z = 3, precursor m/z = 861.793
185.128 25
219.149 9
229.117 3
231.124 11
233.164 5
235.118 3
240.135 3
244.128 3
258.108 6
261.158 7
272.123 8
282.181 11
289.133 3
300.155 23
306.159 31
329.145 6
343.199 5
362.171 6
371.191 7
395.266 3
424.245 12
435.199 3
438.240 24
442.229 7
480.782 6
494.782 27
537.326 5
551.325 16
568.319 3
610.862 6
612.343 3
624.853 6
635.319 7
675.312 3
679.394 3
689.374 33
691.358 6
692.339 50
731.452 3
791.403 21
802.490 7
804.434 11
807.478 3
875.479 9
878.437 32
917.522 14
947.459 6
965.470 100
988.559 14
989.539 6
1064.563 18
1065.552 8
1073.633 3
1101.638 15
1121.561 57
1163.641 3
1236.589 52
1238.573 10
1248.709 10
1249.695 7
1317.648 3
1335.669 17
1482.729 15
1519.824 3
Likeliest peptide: unidentified
Precursor neutral mass: 2582.357 Da

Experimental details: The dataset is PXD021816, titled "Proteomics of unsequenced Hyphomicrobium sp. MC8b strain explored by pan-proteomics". Source organism: Hyphomicrobium sp. MC8b. Sample details: strain: MC8b; material: cells; medium: mineral minimal medium; time: exponential phase; genome: PRJEB40967. Digested with trypsin. Instrument used: Q Exactive HF.